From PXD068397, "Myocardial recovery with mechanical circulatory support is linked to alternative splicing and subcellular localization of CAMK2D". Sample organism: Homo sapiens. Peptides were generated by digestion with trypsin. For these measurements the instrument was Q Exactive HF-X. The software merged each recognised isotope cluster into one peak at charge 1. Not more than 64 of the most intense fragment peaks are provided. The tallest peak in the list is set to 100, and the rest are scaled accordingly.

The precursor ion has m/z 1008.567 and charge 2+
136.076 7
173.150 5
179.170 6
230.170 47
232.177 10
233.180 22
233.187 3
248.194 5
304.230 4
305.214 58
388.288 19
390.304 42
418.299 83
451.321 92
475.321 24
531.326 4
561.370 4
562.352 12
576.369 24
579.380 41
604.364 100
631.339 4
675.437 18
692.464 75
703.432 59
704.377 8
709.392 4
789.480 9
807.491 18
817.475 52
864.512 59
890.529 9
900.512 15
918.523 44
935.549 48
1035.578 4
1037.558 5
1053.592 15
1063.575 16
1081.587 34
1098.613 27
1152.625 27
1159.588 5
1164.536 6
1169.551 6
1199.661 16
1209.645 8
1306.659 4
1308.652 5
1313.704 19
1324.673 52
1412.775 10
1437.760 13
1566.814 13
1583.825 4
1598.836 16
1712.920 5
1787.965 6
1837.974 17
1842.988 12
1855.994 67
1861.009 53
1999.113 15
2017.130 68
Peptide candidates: {"(+304.21)-LGEVNTYAGDLQK(+304.21)": 0.99}
Elemental formula: C77[13C]14H148N18[15N]4O28
Calculated mass: 2015.1185 Da
Intensity explained: 73%
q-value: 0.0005
From protein: Apolipoprotein A-IV (APOA4, P06727)
Residues: 66-78
Order not fixed by the main ion series: none
Assignments:
- y1, 451.321
- y2, 579.380
- y3, 692.464
- y4, 807.491
- y5, 864.512
- y6, 935.549
- y7, 1098.613
- y8, 1199.661
- y9, 1313.704
- y10, 1412.775
- y12, 1598.836
- b1, 418.299
- b2, 475.321
- b3, 604.364
- b4, 703.432
- b5, 817.475
- b6, 918.523
- b7, 1081.587
- b8, 1152.625
- b9, 1209.645
- b10, 1324.673
- b11, 1437.760
- y2-H2O, 561.370
- y2-NH3, 562.352
- y3-NH3, 675.437
- y4-H2O, 789.480
- b6-H2O, 900.512
- b7-H2O, 1063.575
- b10-H2O, 1306.659
- a1, 390.304
- a3, 576.369
- a6, 890.529
- a7, 1053.592
- imm(Y), 136.076
- whole tag, 305.214